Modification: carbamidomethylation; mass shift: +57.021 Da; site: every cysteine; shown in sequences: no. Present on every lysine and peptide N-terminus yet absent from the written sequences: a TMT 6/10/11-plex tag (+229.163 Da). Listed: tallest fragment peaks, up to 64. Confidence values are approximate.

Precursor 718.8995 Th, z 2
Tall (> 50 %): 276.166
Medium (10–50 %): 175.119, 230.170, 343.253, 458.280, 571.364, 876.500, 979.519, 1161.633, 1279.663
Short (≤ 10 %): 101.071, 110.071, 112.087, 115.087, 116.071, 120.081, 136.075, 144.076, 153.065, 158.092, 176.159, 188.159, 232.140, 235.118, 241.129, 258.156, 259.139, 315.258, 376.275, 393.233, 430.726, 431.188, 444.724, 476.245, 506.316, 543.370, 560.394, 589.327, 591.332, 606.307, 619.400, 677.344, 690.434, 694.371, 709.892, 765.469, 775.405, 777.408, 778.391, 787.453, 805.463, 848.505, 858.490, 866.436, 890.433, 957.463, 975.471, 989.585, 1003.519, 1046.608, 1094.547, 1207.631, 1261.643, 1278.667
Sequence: LDLFSALGDTR - 0.99
Molecular formula: C61[13C]4H106N15[15N]O20 | Explained intensity: 70% | Cleavages seen: 9 of 10 | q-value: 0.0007 | Protein match: Macoilin (NEMVEDRAFT_v1g105333, A7S5C6) | Organism: Nematostella vectensis | Measured neutral mass: 1435.784 Da | Order taken from the database: F4-S5
Peak identities:
175.119  y(1)
276.166  y(2)
866.436  y(8)
979.519  y(9)
1094.547  y(10)
343.253  b(1)
458.280  b(2)
571.364  b(3)
805.463  b(5)
876.500  b(6)
989.585  b(7)
1046.608  b(8)
1161.633  b(9)
158.092  y(1)-NH3
258.156  y(2)-H2O
259.139  y(2)-NH3
431.188  y(4)-NH3
787.453  b(5)-H2O
858.490  b(6)-H2O
315.258  a(1)
543.370  a(3)
848.505  a(6)
709.892  precursor-H2O^2
112.087  imm R-NH3
120.081  imm F
230.170  tag ion

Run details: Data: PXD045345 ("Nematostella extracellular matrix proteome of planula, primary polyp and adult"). This one is from Nematostella vectensis. Sample conditions: material: decellularized mesoglea (extracellular matrix). The proteins had been digested by trypsin. For these measurements the instrument was Q Exactive.